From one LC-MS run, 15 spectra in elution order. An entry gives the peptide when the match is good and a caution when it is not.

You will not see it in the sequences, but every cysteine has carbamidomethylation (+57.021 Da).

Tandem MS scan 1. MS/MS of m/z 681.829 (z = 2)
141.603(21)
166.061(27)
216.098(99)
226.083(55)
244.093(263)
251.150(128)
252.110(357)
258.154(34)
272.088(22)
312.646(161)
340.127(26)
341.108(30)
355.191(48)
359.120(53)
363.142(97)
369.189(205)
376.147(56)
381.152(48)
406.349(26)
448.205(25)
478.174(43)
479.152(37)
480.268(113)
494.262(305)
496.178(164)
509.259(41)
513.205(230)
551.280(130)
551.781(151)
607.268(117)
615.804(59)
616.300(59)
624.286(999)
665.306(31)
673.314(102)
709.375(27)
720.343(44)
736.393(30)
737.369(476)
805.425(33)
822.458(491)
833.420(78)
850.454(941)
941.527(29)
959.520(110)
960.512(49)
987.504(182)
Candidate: RTHNDIIHNEN
Estimated confidence: almost certain
Organism: Equus caballus; Order taken from the database: R1-T2, H3-N4
Assignments: b_5+ = 624.286, b_7+ = 850.454, a_7+ = 822.458, b_6+ = 737.369, HN internal = 252.110, b_8++ = 494.262, y_2-H2O+ = 244.093, y_4+ = 513.205, b_6++ = 369.189, b_8+ = 987.504, y_4-NH3+ = 496.178, b_5++ = 312.646, b_9++ 13C = 551.781, b_9++ = 551.280, IH internal = 251.150, a_8+ = 959.520, p-NH3++ = 673.314, HNE-H2O internal = 363.142, b_7-NH3+ = 833.420, b_10++ 13C = 616.300, b_10++ = 615.804, y_3+ = 376.147, y_3-NH3+ = 359.120, HNE internal = 381.152, b_6-NH3+ = 720.343, b_4+ = 509.259, b_2+ = 258.154, a_6+ = 709.375

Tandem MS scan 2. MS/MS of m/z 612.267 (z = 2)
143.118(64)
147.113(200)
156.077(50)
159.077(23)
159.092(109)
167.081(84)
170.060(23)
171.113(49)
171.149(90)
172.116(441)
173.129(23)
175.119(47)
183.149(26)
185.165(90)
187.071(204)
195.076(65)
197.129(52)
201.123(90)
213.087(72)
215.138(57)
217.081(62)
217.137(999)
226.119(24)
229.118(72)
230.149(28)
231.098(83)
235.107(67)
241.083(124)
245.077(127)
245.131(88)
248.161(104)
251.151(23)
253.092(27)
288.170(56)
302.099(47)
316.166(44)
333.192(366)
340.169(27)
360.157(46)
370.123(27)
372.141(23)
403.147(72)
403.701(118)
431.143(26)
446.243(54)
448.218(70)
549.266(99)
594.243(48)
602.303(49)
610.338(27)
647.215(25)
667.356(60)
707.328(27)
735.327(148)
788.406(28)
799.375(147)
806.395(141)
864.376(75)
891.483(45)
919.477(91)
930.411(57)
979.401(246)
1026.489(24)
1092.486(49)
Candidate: MIDEGETDWK
Estimated confidence: almost certain
Order taken from the database: G5-E6
Assignments: a_2+ = 217.137, y_2+ = 333.192, y_8+ = 979.401, EG internal = 187.071, y_1+ = 147.113, y_6+ = 735.327, DE internal = 245.077, W immonium = 159.092, y_4+ = 549.266, ID-CO internal = 201.123, b_2+ = 245.131, ET internal = 231.098, y_7+ = 864.376, ID internal = 229.118, GETD internal = 403.147, ET-H2O internal = 213.087, y_3+ = 448.218, TD internal = 217.081, y_9+ = 1092.486, DEG internal = 302.099, b_3+ = 360.157, y_2-NH3+ = 316.166, DEGE internal = 431.143, EG-CO internal = 159.077

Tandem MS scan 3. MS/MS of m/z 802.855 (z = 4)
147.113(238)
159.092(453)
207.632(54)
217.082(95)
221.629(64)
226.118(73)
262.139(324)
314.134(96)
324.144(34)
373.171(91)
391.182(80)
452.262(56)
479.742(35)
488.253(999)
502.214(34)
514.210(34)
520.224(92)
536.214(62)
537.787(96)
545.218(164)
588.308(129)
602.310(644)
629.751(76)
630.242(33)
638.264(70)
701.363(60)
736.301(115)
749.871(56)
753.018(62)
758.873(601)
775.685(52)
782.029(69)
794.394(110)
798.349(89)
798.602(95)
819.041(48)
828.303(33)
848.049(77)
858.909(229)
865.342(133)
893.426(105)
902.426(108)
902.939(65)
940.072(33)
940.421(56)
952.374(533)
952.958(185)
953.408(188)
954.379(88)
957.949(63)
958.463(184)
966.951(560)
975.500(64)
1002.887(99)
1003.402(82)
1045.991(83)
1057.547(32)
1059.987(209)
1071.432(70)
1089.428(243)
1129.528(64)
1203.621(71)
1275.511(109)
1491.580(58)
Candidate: RREFITGDVEPTDAESEWHSESEEEDK with an M+1 precursor
Estimated confidence: almost certain
Organism: Equus caballus; Order taken from the database: R1-E3, F4-D8, S22-E23
Assignments: b_8++ = 488.253, b_10++ = 602.310, b_13++ = 758.873, b_17++ = 966.951, y_8+ = 952.374, W immonium = 159.092, y_2+ = 262.139, y_9+ = 1089.428, y_1+ = 147.113, b_15++ = 858.909, b_18++ = 1059.987, y_9++ = 545.218, y_7+ = 865.342, y_6+ = 736.301, b_14++ = 794.394, y_10+ = 1275.511, b_16++ = 902.426, b_16-H2O++ = 893.426, PTD internal = 314.134, b_9++ = 537.787, TD internal = 217.082, p-NH3++++ 13C = 798.602, y_4+ = 520.224, y_3-H2O+ = 373.171, p-NH3++++ = 798.349, y_16++ = 954.379, y_3+ = 391.182, y_10-NH3++ = 629.751, b_10+ = 1203.621, y_10++ = 638.264, y_9-H2O+ = 1071.432, b_3++ = 221.629, b_8+ = 975.500, b_17-H2O++ = 957.949, y_9-H2O++ = 536.214, b_12++ = 701.363, y_12+ = 1491.580, b_13-H2O++ = 749.871, b_8-NH3++ = 479.742, y_4-H2O+ = 502.214, PTDAE internal = 514.210, WH internal = 324.144, b_9-NH3+ = 1057.547

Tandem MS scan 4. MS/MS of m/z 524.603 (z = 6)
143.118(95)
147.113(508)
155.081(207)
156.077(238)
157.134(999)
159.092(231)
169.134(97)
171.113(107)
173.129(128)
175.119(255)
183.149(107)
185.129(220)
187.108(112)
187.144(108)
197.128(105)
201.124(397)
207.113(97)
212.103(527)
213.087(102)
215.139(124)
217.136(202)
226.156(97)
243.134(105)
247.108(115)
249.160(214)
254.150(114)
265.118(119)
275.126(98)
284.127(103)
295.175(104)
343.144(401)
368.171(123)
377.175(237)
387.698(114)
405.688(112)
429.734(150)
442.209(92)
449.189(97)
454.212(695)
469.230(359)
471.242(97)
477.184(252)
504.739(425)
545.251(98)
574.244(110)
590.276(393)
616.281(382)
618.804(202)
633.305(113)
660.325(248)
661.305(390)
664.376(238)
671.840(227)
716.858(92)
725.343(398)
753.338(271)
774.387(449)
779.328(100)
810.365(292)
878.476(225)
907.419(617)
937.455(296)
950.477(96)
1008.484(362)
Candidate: ALSDHHIYLEGTLLKPNMVTPGHACTHK with an M+2 precursor
Estimated confidence: highly likely
Organism: Equus caballus; Order taken from the database: A1-L2, S3-H6, L9-G11, T12-K15, P16-V19, C25-H27
Assignments: a_2+ = 157.134, y_8++ = 454.212, y_8+ = 907.419, PN internal = 212.103, y_1+ = 147.113, b_7+ = 774.387, y_9++ = 504.739, PNM internal = 343.144, y_13++ = 725.343, LS internal = 201.124, b_6+ = 661.305, y_5+ = 616.281, y_9+ = 1008.484, b_8++ = 469.230, b_8+ = 937.455, y_7+ = 810.365, y_6+ = 753.338, SDHH internal = 477.184, b_12-H2O++ = 660.325, y_6++ = 377.175, b_2+ = 185.129, PG internal = 155.081, b_11++ = 618.804, LS-CO internal = 173.129, TL internal = 215.139, y_6-H2O++ = 368.171, b_7++ = 387.698, b_3-H2O+ = 254.150, y_7++ = 405.688, TL-CO internal = 187.144, LE internal = 243.134, TL-H2O internal = 197.128, HH internal = 275.126, y_4+ = 545.251, KP internal = 226.156, KPNM internal = 471.242, PNMV internal = 442.209, b_13-H2O++ = 716.858

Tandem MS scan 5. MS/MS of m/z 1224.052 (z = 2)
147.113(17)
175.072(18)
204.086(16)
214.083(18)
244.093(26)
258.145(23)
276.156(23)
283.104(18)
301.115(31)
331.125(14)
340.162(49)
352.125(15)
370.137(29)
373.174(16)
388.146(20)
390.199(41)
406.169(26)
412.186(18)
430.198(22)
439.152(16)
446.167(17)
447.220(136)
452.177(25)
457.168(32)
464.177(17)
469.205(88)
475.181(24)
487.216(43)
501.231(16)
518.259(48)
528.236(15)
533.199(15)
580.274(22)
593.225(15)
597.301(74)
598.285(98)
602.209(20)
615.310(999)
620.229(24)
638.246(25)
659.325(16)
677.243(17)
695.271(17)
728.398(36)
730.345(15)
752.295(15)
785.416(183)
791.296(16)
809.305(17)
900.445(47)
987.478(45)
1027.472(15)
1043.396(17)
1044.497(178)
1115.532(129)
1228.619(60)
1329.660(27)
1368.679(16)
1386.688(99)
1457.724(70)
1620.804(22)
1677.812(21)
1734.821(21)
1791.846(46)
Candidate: SSSSGSYGGGYAGTLAGSDGLPAGNEK
Estimated confidence: almost certain
Organism: Equus caballus; Order taken from the database: S3-Y7, G10-Y11
Assignments: y_6+ = 615.310, y_8+ = 785.416, y_11+ = 1044.497, y_4+ = 447.220, y_12+ = 1115.532, y_15+ = 1386.688, y_6-NH3+ = 598.285, PAGNE internal = 469.205, y_6-H2O+ = 597.301, y_16+ = 1457.724, y_13+ = 1228.619, PAGN internal = 340.162, y_5+ = 518.259, y_9+ = 900.445, y_20+ = 1791.846, y_10+ = 987.478, y_3+ = 390.199, y_7+ = 728.398, GNE internal = 301.115, y_14+ = 1329.660, b_3-H2O+ = 244.093, b_7-H2O+ = 638.246, b_6-H2O+ = 475.181, y_2+ = 276.156, y_2-H2O+ = 258.145, y_4-NH3+ = 430.198, y_18+ = 1677.812, y_19+ = 1734.821, b_5-H2O+ = 388.146, b_2+ = 175.072, GNE-H2O internal = 283.104, b_8-H2O+ = 695.271, b_10-H2O+ = 809.305, y_1+ = 147.113, y_15-H2O+ = 1368.679, y_3-NH3+ = 373.174, y_5-NH3+ = 501.231, y_11-NH3+ = 1027.472, b_4-H2O+ = 331.125

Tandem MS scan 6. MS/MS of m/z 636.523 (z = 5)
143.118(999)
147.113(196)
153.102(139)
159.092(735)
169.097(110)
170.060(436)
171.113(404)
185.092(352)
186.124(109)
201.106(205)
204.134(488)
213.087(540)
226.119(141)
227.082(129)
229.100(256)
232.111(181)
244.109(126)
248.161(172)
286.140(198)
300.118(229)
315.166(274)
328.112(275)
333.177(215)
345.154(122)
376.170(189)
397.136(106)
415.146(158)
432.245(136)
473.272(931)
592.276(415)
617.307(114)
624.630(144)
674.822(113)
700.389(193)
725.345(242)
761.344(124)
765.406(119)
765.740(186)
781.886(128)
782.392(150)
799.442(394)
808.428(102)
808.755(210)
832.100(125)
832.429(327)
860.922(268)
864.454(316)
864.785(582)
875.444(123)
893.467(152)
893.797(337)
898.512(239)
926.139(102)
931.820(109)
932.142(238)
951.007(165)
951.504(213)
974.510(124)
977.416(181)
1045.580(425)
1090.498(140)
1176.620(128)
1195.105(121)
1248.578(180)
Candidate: AVDPDSPAEASGLRVHDRIVEVNGVCVEGK with an M+3 precursor
Estimated confidence: more likely than not
Could also be: AVDPDSPAEASGLRVHDRIVEVN(+0.98)GVCVEGK with an M+2 precursor - less likely
A deamidated peptide is hard to tell from a heavier isotope of the unmodified one.
Organism: Equus caballus
Assignments (best match): a_2+ = 143.118, y_24+++ 13C = 864.785, y_2+ = 204.134, y_5+ = 592.276, b_2+ = 171.113, y_25+++ 13C = 893.797, y_23+++ 13C = 832.429, y_24+++ = 864.454, DPD internal = 328.112, y_3-H2O+ = 315.166, PDS internal = 300.118, y_3+ = 333.177, y_22+++ 13C = 808.755, b_3+ = 286.140, y_1+ = 147.113, y_21+++ 13C = 765.740, DPDS internal = 415.146, y_25+++ = 893.467, b_2-H2O+ = 153.102, y_4+ = 432.245, y_23+++ = 832.100, y_17-H2O++ = 974.510, y_21+++ = 765.406, b_14-H2O++ = 674.822, y_2-H2O+ = 186.124, y_22+++ = 808.428

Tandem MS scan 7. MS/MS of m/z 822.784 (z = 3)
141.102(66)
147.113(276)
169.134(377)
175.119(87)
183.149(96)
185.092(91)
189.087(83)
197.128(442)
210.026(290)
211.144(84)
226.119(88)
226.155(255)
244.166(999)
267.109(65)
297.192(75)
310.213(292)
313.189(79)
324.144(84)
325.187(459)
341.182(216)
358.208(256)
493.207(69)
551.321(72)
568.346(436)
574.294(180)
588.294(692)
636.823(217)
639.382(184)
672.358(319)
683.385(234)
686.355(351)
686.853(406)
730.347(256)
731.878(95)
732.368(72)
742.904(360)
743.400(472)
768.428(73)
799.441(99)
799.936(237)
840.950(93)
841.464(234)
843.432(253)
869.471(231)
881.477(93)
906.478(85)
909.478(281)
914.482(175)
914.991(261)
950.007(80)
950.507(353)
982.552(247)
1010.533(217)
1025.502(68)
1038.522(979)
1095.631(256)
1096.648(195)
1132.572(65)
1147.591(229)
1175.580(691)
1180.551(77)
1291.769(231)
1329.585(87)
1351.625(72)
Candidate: NELRVAPEEHPVLLTEAPLNPK
Estimated confidence: almost certain
Order taken from the database: N1-A6, P7-E8, P18-L19
Assignments: y_2+ = 244.166, b_9+ = 1038.522, b_10++ = 588.294, b_10+ = 1175.580, b_13++ 13C = 743.400, PLN internal = 325.187, PV internal = 197.128, y_5+ = 568.346, b_12++ 13C = 686.853, PV-CO internal = 169.134, b_13++ = 742.904, b_12++ = 686.355, PVL internal = 310.213, b_8+ = 909.478, y_1+ = 147.113, b_16++ 13C = 914.991, y_3+ = 358.208, y_10+ = 1095.631, y_2-H2O+ = 226.155, y_9+ = 982.552, b_6+ = 683.385, y_8+ = 869.471, y_12+ = 1291.769, a_10+ = 1147.591, b_11++ = 636.823, a_9+ = 1010.533, y_3-NH3+ = 341.182, y_6+ = 639.382, b_16++ = 914.482, b_14++ = 799.441, PL-CO internal = 183.149, b_15-H2O++ = 840.950, PL internal = 211.144, b_17++ = 950.007, y_7+ = 768.428, y_5-NH3+ = 551.321, PEEH internal = 493.207, EH internal = 267.109

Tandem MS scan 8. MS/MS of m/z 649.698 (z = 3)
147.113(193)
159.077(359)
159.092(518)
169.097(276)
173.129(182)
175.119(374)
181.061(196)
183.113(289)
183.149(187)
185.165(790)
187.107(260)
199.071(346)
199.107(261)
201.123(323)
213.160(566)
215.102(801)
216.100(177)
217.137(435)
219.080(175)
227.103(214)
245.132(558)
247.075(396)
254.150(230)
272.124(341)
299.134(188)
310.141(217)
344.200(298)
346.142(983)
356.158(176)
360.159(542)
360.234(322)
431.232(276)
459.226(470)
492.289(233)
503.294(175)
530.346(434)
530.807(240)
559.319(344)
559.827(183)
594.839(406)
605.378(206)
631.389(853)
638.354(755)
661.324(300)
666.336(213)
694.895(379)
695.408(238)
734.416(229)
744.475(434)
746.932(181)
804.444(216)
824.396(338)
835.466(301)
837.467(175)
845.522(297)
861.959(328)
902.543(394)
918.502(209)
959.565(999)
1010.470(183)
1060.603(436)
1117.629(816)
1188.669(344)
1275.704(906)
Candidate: VDMLVISAGTGGTITGIGRK with an M+1 precursor
Estimated confidence: almost certain
Organism: Equus caballus; Order taken from the database: V1-D2, G16-I17, G18-R19
Assignments: y_10+ = 959.565, b_3+ = 346.142, y_14+ = 1275.704, y_6+ = 631.389, y_12+ = 1117.629, b_2+ = 215.102, LV-CO internal = 185.165, y_14++ = 638.354, LV internal = 213.160, ML internal = 245.132, DML internal = 360.159, b_4+ = 459.226, y_11+ = 1060.603, ML-CO internal = 217.137, y_5+ = 530.346, y_7+ = 744.475, y_13++ = 594.839, DM internal = 247.075, y_9+ = 902.543, y_15++ = 694.895, SA internal = 159.077, y_12++ = 559.319, y_13+ = 1188.669, IS internal = 201.123, y_3+ = 360.234, MLV internal = 344.200, y_8+ = 845.522, IS-H2O internal = 183.113, a_4+ = 431.232, a_2+ = 187.107, y_11++ = 530.807, y_1+ = 147.113, IS-CO internal = 173.129, DM-CO internal = 219.080

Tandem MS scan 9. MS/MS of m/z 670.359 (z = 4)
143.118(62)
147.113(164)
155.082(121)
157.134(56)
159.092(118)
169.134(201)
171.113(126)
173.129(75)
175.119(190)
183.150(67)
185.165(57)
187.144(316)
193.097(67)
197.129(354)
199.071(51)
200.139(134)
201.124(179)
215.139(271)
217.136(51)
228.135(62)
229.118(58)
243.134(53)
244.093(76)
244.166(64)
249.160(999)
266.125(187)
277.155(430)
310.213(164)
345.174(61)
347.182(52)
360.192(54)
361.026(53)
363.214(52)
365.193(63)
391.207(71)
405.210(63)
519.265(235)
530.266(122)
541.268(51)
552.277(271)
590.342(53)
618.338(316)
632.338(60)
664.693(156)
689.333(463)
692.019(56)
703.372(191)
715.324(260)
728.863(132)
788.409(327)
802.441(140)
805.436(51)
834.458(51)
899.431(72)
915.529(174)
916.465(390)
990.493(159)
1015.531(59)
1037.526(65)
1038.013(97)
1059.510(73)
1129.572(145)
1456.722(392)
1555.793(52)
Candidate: IYITLPGVHQVPTENVQVHFTER with an M+1 precursor
Estimated confidence: almost certain
Order taken from the database: I1-Y2, I3-L5, P6-Q10, P12-E14, T21-E22
Assignments: a_2+ = 249.160, y_5+ = 689.333, b_2+ = 277.155, y_12+ = 1456.722, y_7+ = 916.465, VP internal = 197.129, y_6+ = 788.409, IT-CO internal = 187.144, PGVHQV internal = 618.338, IT internal = 215.139, y_4+ = 552.277, y_13+++ = 519.265, VP-CO internal = 169.134, y_1+ = 175.119, HQ internal = 266.125, y_9+ = 1129.572, QV-CO internal = 200.139, y_12++ = 728.863, PG internal = 155.082, EN internal = 244.093, y_7-NH3+ = 899.431, PGVH internal = 391.207, y_18++ = 1037.526, VHQ internal = 365.193, y_3+ = 405.210, QV internal = 228.135, y_5++ = 345.174, y_8+ = 1015.531, y_18+++ = 692.019, y_13+ = 1555.793

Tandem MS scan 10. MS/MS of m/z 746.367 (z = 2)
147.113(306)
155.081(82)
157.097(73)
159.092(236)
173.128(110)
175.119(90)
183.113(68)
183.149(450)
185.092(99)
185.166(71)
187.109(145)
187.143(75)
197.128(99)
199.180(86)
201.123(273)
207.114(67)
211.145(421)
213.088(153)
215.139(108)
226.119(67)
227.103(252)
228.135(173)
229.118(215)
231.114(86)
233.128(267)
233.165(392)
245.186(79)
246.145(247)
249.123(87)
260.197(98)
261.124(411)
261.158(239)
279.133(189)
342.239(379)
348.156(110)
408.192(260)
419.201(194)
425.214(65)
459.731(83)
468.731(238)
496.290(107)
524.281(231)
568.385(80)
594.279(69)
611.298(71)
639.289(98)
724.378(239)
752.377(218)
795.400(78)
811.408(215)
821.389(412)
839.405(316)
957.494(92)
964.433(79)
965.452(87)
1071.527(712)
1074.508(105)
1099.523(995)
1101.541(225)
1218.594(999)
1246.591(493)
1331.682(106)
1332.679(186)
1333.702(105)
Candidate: FDRGYISPYFIN
Estimated confidence: almost certain
Order taken from the database: F1-R3, G4-Y5, I11-N12
Assignments: a_10+ = 1218.594, b_9+ = 1099.523, a_9+ = 1071.527, b_10+ = 1246.591, b_7-H2O+ = 821.389, b_7+ = 839.405, PYF internal = 408.192, y_2+ = 246.145, a_6+ = 724.378, b_8++ = 468.731, b_6+ = 752.377, y_2-NH3+ = 229.118, a_7+ = 811.408, b_3+ = 419.201, y_2-H2O+ = 228.135, SPY internal = 348.156, b_5+ = 639.289, b_8-H2O++ = 459.731, a_5+ = 611.298

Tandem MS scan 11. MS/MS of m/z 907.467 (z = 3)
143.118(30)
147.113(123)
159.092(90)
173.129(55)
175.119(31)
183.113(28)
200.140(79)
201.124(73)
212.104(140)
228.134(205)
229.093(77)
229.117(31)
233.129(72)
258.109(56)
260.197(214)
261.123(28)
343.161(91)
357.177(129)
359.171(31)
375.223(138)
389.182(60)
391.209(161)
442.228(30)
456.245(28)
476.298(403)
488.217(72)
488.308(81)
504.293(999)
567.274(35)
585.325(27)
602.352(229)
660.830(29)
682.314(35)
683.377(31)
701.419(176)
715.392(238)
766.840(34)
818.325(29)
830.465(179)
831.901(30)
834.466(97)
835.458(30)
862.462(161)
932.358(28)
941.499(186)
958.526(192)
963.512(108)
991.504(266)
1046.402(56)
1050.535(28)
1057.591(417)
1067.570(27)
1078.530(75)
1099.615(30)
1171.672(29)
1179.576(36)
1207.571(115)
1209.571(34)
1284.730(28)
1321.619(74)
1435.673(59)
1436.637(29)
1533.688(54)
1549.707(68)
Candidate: RAYIPNFESENNNIVQEVNLDLK with an M+1 precursor
Estimated confidence: highly likely
Organism: Equus caballus; Order taken from the database: R1-Y3, P5-N6
Assignments: b_4+ = 504.293, y_9+ = 1057.591, a_4+ = 476.298, b_8+ = 991.504, b_6+ = 715.392, y_5+ = 602.352, y_2+ = 260.197, NI internal = 228.134, y_8+ = 958.526, y_8-NH3+ = 941.499, y_7+ = 830.465, y_6+ = 701.419, b_3+ = 391.209, b_7+ = 862.462, PN internal = 212.104, y_3+ = 375.223, VQE internal = 357.177, y_1+ = 147.113, b_10+ = 1207.571, a_8+ = 963.512, a_7+ = 834.466, EVN internal = 343.161, y_4+ = 488.308, NI-CO internal = 200.140, NN internal = 229.093, b_9+ = 1078.530, b_11+ = 1321.619, EV-CO internal = 201.124, PNFE internal = 488.217, b_13+ = 1549.707, b_12+ = 1435.673, QE internal = 258.109, a_10+ = 1179.576, b_13-NH3++ = 766.840, EV internal = 229.117, PNF internal = 359.171, b_14++ = 831.901, VNLD internal = 442.228, VQEV internal = 456.245, y_11+ = 1284.730, a_9+ = 1050.535, y_5-NH3+ = 585.325

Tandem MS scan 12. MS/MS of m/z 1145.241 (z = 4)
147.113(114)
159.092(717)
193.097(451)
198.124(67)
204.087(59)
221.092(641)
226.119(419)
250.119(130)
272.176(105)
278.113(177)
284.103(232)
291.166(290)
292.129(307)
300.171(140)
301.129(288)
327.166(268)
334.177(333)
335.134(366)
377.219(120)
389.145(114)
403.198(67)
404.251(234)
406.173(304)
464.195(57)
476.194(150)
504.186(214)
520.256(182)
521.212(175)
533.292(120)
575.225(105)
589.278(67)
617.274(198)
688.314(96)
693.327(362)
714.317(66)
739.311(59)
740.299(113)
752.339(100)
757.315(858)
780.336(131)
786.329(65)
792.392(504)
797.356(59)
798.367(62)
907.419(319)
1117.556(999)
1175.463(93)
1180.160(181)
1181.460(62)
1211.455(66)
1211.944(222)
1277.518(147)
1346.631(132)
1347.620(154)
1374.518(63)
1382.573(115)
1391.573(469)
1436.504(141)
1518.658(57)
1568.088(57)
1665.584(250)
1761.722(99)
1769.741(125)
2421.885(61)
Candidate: GYIWNYGAIPQTWEDPGHNDQHTGCCGDNDPIDVCEIGSK with an M+2 precursor
Estimated confidence: highly likely
Order taken from the database: G1-Y2, N5-Y6, G7-I9, P10-D15, P16-C26, G27-D28, N29-D30, P31-I32, G38-S39
Assignments: y_10+ = 1117.556, PQTWED internal = 757.315, W immonium = 159.092, b_2+ = 221.092, y_7+ = 792.392, y_25++ = 1391.573, a_2+ = 193.097, PQ internal = 226.119, NYG internal = 335.134, y_6+ = 693.327, b_3+ = 334.177, y_8+ = 907.419, YGA internal = 292.129, NYGA internal = 406.173, y_3+ = 291.166, WN internal = 301.129, PQT internal = 327.166, y_4+ = 404.251, b_5-NH3+ = 617.274, b_4+ = 520.256, y_31+++ = 1180.160, NY internal = 278.113, WNYG internal = 521.212, b_12-NH3+ = 1347.620, IW internal = 300.171, y_12+ = 1346.631, b_6-NH3+ = 780.336, NY-CO internal = 250.119, y_31++ = 1769.741, y_5+ = 533.292, y_25-H2O++ = 1382.573, y_1+ = 147.113, IW-CO internal = 272.176, PQ-CO internal = 198.124, PIDVCE internal = 714.317, b_6+ = 797.356, WNY internal = 464.195, y_14+ = 1518.658

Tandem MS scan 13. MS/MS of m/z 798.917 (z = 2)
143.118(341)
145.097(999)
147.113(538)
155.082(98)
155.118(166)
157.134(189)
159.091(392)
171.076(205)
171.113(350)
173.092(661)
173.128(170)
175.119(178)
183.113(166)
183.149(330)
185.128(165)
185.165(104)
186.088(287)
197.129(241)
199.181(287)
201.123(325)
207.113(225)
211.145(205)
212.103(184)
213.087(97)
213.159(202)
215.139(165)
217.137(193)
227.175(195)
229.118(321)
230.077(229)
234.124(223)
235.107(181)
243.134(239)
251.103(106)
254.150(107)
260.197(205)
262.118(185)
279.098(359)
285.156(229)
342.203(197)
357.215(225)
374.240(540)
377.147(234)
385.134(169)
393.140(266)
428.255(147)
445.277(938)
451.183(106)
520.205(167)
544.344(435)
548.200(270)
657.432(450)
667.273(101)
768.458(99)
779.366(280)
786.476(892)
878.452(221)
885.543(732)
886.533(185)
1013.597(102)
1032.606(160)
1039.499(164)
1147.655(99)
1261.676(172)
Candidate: TAYDNFVELVANLK
Estimated confidence: almost certain
Organism: Equus caballus; Order taken from the database: T1-A2
Assignments: a_2+ = 145.097, y_4+ = 445.277, y_7+ = 786.476, y_8+ = 885.543, b_2+ = 173.092, y_3+ = 374.240, y_1+ = 147.113, y_6+ = 657.432, y_5+ = 544.344, YD internal = 279.098, VA internal = 171.113, VA-CO internal = 143.118, VE-CO internal = 201.123, VE internal = 229.118, AN internal = 186.088, b_5-NH3+ = 548.200, YDN internal = 393.140, EL internal = 243.134, DNF internal = 377.147, DN internal = 230.077, VAN internal = 285.156, AY-CO internal = 207.113, y_3-NH3+ = 357.215, NF-CO internal = 234.124, y_2+ = 260.197, LV internal = 213.159, VEL internal = 342.203, NF internal = 262.118, AY internal = 235.107, y_11+ = 1261.676, EL-CO internal = 215.139, y_9+ = 1032.606, y_4-NH3+ = 428.255, YD-CO internal = 251.103, b_4+ = 451.183, LV-CO internal = 185.165, y_7-H2O+ = 768.458, b_2-H2O+ = 155.082

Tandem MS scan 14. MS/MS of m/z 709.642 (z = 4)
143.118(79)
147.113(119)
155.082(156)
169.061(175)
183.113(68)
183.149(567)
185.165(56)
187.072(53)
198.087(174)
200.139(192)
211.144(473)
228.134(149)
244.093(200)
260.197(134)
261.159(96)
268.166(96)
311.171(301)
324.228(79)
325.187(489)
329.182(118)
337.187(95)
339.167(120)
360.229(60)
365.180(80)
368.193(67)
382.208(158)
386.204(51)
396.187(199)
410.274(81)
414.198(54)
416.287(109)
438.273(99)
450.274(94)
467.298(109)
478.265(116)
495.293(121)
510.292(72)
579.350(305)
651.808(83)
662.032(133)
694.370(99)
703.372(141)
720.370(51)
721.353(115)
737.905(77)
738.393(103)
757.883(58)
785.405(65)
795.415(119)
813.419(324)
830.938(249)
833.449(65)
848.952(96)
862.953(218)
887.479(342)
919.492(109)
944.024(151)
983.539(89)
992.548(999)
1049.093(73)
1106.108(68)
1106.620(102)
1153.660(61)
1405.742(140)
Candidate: EGGLGPLNIPLLADVTRSLSHDYGVLK with an M+1 precursor
Estimated confidence: almost certain
Organism: Equus caballus; Order taken from the database: E1-G2, L4-G5, P6-L7, V15-H21, G24-V25
Assignments: y_18++ = 992.548, PL-CO internal = 183.149, PLN internal = 325.187, PL internal = 211.144, y_16++ = 887.479, y_7-H2O+ = 813.419, y_5+ = 579.350, y_15++ = 830.938, b_3+ = 244.093, b_5-H2O+ = 396.187, LN-CO internal = 200.139, b_2-H2O+ = 169.061, GPLN internal = 382.208, GP internal = 155.082, y_17++ = 944.024, LN internal = 228.134, y_2+ = 260.197, y_18+++ = 662.032, b_4-H2O+ = 339.167, y_14++ = 795.415, y_1+ = 147.113, b_8-NH3+ = 721.353, y_4+ = 416.287, PLNI internal = 438.273, y_6+ = 694.370, LGP internal = 268.166, y_18-H2O++ = 983.539, IPL internal = 324.228, y_13++ = 737.905, y_19++ = 1049.093, PLLAD internal = 510.292, y_20++ = 1106.108, b_9-H2O+ = 833.449, b_5+ = 414.198, b_2+ = 187.072, a_5+ = 386.204, b_8-H2O+ = 720.370

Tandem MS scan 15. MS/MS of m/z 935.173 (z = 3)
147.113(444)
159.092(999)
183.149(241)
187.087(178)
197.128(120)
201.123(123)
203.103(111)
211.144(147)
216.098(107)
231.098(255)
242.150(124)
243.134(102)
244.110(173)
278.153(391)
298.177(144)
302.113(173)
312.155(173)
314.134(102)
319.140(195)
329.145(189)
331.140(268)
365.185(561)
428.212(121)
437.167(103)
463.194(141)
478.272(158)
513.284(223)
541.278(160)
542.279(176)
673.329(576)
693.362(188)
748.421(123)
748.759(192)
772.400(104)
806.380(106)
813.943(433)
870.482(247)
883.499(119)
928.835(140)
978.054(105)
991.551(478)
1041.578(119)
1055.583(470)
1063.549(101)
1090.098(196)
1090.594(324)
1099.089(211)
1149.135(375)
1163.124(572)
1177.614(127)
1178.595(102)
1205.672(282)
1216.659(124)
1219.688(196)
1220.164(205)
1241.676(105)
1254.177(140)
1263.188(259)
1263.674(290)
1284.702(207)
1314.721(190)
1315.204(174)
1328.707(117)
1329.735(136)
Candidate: TEITDLRRTLQGLEIELQSQLSMK with an M+1 precursor
Estimated confidence: highly likely
Organism: Equus caballus; Order taken from the database: T1-E2, I3-L6, R7-E14, E16-L17
Assignments: b_6+ = 673.329, b_20++ = 1163.124, y_3+ = 365.185, b_17++ = 991.551, b_18++ = 1055.583, y_1+ = 147.113, b_14++ = 813.943, y_2+ = 278.153, b_19-NH3++ = 1090.594, b_22++ = 1263.188, b_2+ = 231.098, b_15++ = 870.482, b_19++ = 1099.089, b_19-H2O++ = 1090.098, b_21++ = 1219.688, y_6+ = 693.362, y_4+ = 478.272, p-H2O+++ = 928.835, b_22-H2O++ = 1254.177, LQ internal = 242.150, LS internal = 201.123, QGLE internal = 428.212, b_23++ = 1328.707, a_2+ = 203.103, QS internal = 216.098, EI internal = 243.134, y_9+ = 1063.549

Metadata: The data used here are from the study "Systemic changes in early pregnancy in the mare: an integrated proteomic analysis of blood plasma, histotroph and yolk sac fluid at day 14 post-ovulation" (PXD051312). The sample originates from Equus caballus. The study examines systemic proteome changes in early equine pregnancy by comparing blood plasma from pregnant and non-pregnant Thoroughbred mares at day 14 after ovulation. Plasma results were aligned with proteomes of uterine fluid (histotroph) and conceptus yolk sac fluid from 14-day pregnant mares. The peptides come from proteins digested with trypsin. The peptide ions were fragmented by HCD.